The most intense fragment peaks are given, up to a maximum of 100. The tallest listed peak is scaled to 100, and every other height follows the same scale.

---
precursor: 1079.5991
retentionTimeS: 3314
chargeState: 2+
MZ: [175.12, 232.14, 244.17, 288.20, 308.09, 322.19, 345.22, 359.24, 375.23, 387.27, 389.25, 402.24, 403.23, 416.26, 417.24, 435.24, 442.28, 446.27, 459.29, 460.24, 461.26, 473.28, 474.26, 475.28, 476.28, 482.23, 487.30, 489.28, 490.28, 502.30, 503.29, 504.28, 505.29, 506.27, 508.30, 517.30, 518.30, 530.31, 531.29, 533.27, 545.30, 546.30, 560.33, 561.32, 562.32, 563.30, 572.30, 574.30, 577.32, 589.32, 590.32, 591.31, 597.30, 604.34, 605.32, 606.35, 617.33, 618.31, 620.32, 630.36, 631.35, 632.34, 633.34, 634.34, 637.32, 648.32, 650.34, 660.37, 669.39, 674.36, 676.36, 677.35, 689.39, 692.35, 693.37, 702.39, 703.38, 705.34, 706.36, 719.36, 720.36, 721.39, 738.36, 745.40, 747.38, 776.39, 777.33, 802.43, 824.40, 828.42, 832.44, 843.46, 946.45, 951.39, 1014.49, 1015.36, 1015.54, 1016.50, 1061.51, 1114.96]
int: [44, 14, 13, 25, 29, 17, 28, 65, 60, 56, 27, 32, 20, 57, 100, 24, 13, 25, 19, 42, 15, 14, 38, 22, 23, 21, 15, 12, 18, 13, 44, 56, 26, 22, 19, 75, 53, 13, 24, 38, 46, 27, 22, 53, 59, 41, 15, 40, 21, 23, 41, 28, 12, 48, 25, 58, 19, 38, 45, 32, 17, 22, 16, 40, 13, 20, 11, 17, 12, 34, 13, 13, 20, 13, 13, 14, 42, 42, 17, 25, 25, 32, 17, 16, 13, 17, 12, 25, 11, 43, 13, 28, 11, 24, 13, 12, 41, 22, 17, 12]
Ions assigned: 175.12 y(1)+; 232.14 y(2)+; 345.22 y(3)+; 402.24 y(4)+; 489.28 y(5)+; 577.32 b(11)-H2O++; 617.33 y(7)+; 634.34 b(12)-NH3++; 637.32 y(14)-NH3++; 674.36 y(8)+; 1015.54 b(9)+
Candidate sequences: {"(+42.01)-ANIRSVKGM(+15.99)VGLVTGGASGLGR": "75%", "ANIRSVK(+42.01)GM(+15.99)VGLVTGGASGLGR": "15%"}
These differ only in where the modification sits.
From protein: 3-hydroxyacyl-CoA dehydrogenase type-2 (hsd17b10, Q5XJS8)
Protein's organism: Danio rerio
Observed mass: 2157.184 Da

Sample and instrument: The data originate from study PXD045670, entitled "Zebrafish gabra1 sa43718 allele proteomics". The specimen is from Danio rerio. Digestion protease: trypsin. Instrument for these spectra: Q Exactive.